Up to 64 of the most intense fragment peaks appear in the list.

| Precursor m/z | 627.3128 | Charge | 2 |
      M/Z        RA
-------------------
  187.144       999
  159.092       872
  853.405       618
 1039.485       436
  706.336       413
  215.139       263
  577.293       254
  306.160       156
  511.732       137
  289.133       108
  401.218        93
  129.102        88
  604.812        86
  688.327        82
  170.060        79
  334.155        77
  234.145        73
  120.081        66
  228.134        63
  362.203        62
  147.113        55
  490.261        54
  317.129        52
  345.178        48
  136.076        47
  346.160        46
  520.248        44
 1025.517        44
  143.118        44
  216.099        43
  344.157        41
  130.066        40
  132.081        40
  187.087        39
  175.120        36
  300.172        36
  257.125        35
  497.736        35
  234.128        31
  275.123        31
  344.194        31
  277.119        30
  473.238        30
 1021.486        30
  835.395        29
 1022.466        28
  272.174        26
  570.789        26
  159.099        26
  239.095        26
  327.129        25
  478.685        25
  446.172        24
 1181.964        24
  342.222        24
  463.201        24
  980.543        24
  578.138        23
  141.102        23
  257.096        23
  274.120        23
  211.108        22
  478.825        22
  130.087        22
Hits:
1) TLWFESQQSK	very strong, 99%
Mods: none; Error: +1.8 ppm; Protein: Eukaryotic translation initiation factor 4E (A0A0F7SI21); Measured neutral mass: 1252.611 Da; Peptide ends: one end was not made by the enzyme; Order not fixed by the main ion series: T1-L2
Fragment ions: 120.081 imm(F); 129.102 y1-18; 130.087 y1-17; 147.113 y1; 159.092 imm(W); 187.144 a2; 215.139 b2; 216.099 int. SQ; 234.145 y2; 257.125 int. QQ; 272.174 int. LW-28; 277.119 int. FE; 300.172 int. LW; 306.160 int. WF-28; 334.155 int. WF; 344.157 int. SQQ; 344.194 y3-18; 345.178 y3-17; 362.203 y3; 401.218 b3; 473.238 y4-17; 490.261 y4; 511.732 y8-17^2; 520.248 y8^2; 577.293 y5; 688.327 y6-18; 706.336 y6; 835.395 y7-18; 853.405 y7; 1022.466 y8-17; 1039.485 y8

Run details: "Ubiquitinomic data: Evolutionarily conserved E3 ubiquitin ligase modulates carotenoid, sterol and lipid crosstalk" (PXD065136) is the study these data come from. The biological source of the sample is Phaffia rhodozyma. Sample details: strain: CBS 6938; genotype: wild type; material: cells; time: 12 h culture; extract: K-ε-GG ubiquitin remnant peptide enrichment. The proteins underwent trypsin digestion. Instrument: Q Exactive HF-X, HCD.